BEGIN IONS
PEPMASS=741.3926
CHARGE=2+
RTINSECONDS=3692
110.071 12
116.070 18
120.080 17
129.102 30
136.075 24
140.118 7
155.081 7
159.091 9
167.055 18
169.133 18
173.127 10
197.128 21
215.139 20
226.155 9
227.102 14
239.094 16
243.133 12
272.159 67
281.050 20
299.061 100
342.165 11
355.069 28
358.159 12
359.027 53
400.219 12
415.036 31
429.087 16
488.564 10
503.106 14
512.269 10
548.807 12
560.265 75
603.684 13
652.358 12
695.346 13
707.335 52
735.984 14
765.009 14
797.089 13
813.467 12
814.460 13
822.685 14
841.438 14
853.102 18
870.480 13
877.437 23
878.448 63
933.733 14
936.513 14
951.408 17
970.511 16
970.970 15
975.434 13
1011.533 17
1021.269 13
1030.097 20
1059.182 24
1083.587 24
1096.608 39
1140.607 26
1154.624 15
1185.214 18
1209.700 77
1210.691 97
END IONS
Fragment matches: 116.07 (y1 +P), 342.17 (y3 +PE), 512.27 (y5 +IG), 1011.53 (y9), 243.13 (b2 +LE), 358.16 (b3 +D), 970.51 (b8), 1083.59 (b9 +I), 1140.61 (b10 +G), 227.10 (y2-H2O), 215.14 (a2)
Peptide candidates:
1. LEDLEKIEIGPEP (prob. 90%)
Chemical formula: C66H108N14O24; Matched intensity: 12%; Organism: Bos taurus; Neutral mass: 1480.771 Da; Residues the ladder does not order: L1-E2, E5-E8, P11-E12

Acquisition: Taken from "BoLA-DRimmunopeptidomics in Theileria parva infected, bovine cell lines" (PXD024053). The origin of the sample is Bos taurus. Keep in mind that nobody digested this sample with a protease before measuring it.